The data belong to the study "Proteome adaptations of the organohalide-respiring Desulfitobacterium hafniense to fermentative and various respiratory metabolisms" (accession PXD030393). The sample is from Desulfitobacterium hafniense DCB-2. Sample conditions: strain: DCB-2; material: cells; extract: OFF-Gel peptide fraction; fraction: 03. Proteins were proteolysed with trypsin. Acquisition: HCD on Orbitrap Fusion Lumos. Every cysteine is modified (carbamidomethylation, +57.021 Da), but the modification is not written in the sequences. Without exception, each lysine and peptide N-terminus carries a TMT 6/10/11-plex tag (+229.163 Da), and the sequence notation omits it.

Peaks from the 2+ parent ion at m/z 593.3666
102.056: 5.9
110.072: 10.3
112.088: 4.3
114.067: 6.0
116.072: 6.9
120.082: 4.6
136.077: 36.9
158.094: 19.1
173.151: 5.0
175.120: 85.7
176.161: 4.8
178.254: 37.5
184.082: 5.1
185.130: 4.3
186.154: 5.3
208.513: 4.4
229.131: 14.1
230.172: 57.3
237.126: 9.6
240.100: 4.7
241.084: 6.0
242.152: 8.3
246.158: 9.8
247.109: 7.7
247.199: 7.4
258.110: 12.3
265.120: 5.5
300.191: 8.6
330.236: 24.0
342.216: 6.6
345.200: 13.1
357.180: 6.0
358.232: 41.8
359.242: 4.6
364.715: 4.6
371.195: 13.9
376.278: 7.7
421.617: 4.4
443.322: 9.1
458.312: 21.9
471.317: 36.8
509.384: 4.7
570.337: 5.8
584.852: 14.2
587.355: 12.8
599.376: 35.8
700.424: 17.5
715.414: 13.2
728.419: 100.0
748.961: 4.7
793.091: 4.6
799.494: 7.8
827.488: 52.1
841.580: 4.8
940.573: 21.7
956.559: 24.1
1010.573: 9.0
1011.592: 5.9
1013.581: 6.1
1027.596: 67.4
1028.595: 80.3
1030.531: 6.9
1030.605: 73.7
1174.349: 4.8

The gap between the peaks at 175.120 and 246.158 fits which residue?
Peak-to-peak difference 71.038; matches alanine (A), residue mass 71.037.

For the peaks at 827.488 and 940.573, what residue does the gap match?
Measured gap 113.085 versus residue mass 113.084: a match to leucine or isoleucine (L/I).

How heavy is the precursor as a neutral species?
That works out to 1184.719 Da: (m/z − 1.00728) × 2.

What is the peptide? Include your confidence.
QLQEVLAR (prob. 0.99)

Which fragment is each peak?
{"immonium E": 102.056, "immonium R-NH3": 112.088, "y1-NH3": 158.094, "y1": 175.120, "int LA": 185.130, "y2-NH3": 229.131, "tag ion": 230.172, "int QE-H2O": 240.100, "int LQ": 242.152, "y2": 246.158, "int QE": 258.110, "a1": 330.236, "y3-NH3": 342.216, "int QEV": 357.180, "b1": 358.232, "y3": 359.242, "int LQE": 371.195, "a2": 443.322, "y4": 458.312, "b2": 471.317, "precursor-NH3++": 584.852, "y5": 587.355, "b3": 599.376, "a4": 700.424, "y6": 715.414, "b4": 728.419, "a5": 799.494, "b5": 827.488, "b6": 940.573}

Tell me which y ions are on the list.
y1, y2, y3, y4, y5 and y6.

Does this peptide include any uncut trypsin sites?
No missed sites.

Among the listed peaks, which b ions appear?
b1, b2, b3, b4, b5 and b6.

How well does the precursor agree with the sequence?
By calculation the m/z is 593.3613, which means an error of +9.0 ppm.